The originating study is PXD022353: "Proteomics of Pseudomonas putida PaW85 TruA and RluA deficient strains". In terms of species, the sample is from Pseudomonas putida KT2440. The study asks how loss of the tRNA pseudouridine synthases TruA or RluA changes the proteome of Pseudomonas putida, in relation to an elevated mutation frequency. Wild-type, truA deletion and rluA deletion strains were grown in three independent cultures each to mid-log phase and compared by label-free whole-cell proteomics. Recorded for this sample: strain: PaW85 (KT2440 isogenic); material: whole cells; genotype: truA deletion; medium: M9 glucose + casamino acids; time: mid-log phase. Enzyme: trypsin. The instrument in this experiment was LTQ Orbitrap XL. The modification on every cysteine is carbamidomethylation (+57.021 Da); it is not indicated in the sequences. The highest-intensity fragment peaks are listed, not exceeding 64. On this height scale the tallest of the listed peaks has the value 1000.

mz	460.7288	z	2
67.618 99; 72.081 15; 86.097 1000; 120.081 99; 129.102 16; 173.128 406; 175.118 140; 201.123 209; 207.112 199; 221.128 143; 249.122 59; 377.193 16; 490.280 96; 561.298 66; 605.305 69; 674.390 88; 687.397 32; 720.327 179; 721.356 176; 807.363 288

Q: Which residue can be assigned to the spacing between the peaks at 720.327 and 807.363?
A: Delta = 87.036; match: serine (S) (residue mass 87.032).

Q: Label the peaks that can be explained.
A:
86.097 → imm. L/I
173.128 → a2
807.363 → y7
201.123 → b2
720.327 → y6
175.118 → y1
490.280 → y4
605.305 → y5
377.193 → y3

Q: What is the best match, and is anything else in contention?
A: {"LSDDLMAR": "99%"}